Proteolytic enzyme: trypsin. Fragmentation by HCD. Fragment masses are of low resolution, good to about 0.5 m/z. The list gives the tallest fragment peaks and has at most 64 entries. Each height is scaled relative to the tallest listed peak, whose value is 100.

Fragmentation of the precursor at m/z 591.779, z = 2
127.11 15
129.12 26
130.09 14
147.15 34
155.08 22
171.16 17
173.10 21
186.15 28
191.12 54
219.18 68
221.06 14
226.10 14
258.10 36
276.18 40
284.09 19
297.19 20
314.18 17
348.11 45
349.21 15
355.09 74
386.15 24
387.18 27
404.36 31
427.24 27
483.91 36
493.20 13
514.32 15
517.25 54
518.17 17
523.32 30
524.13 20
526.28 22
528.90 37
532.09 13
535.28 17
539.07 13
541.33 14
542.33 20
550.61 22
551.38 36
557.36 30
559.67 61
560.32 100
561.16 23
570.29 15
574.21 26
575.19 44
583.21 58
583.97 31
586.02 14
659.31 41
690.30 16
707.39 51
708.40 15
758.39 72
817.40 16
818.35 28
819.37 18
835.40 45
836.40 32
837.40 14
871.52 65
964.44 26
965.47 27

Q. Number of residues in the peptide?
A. The peptide has 9 residues.

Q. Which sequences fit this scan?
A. M[+15.9949]AEQW[+3.9949]LQEK (90%)

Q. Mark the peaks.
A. 129.12 -> y1-H2O, 147.15 -> y1, 191.12 -> a2, 219.18 -> b2, 276.18 -> y2, 348.11 -> b3, 387.18 -> y3-NH3, 404.36 -> y3, 517.25 -> y4, 518.17 -> y4 isotope, 707.39 -> y5, 708.40 -> y5 isotope, 817.40 -> y6-H2O, 835.40 -> y6, 964.44 -> y7

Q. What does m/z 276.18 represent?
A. m/z 276.18 corresponds to y2, i.e. the last 2 residues (EK), charge 1+.

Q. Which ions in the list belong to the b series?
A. b2 and b3.

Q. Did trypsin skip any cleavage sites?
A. No, none.